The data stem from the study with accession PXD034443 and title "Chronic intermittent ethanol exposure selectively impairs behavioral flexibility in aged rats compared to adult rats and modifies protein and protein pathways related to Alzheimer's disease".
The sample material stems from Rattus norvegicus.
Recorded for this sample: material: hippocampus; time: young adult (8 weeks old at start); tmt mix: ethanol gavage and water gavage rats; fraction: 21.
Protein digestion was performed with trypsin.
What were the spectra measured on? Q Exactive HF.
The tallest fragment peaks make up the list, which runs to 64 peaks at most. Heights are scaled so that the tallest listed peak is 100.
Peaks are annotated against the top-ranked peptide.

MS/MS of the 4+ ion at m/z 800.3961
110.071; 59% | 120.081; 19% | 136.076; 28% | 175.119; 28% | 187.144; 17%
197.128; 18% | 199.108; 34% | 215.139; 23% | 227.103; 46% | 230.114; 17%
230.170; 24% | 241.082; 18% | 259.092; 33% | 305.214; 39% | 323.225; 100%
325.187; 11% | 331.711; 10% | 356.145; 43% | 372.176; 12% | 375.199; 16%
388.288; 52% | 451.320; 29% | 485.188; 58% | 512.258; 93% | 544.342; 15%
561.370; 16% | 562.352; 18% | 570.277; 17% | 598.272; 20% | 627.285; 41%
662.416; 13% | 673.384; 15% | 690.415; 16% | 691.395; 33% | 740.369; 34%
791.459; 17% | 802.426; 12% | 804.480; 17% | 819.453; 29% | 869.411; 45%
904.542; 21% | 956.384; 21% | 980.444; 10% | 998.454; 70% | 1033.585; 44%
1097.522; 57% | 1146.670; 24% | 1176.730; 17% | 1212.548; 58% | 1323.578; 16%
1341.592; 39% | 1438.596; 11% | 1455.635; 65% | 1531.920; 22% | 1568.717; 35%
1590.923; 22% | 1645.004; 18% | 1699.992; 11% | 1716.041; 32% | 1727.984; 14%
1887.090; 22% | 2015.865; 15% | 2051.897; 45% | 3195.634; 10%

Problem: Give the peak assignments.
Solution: 175.119 -> y1, 375.199 -> y3, 512.258 -> y4, 627.285 -> y5, 740.369 -> y6, 869.411 -> y7, 998.454 -> y8, 1097.522 -> y9, 1212.548 -> y10, 1341.592 -> y11, 1455.635 -> y12, 1568.717 -> y13, 215.139 -> b2, 904.542 -> b5, 1033.585 -> b6, 1146.670 -> b7, 980.444 -> y8-H2O, 1323.578 -> y11-H2O, 1438.596 -> y12-NH3, 197.128 -> b2-H2O, 325.187 -> b3-H2O, 187.144 -> a2, 199.108 -> internal-PE-CO, 227.103 -> internal-PE, 230.114 -> internal-TQ, 241.082 -> internal-EE-H2O, 259.092 -> internal-EE, 356.145 -> internal-PEE, 372.176 -> internal-EEI, 485.188 -> internal-PEEE, 544.342 -> internal-K(+304.21)E-H2O, 561.370 -> internal-QK(+304.21), 562.352 -> internal-K(+304.21)E, 598.272 -> internal-PEEEL, 662.416 -> internal-TQK(+304.21), 673.384 -> internal-K(+304.21)EE-H2O, 690.415 -> internal-QK(+304.21)E, 691.395 -> internal-K(+304.21)EE, 791.459 -> internal-TQK(+304.21)E, 804.480 -> internal-K(+304.21)EEI, 819.453 -> internal-QK(+304.21)EE, 110.071 -> imm. H, 305.214 -> tag ion

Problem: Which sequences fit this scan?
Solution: LTQK(+304.21)EEIPEEELNEDVEEIDHAER
Estimated probability: 0.99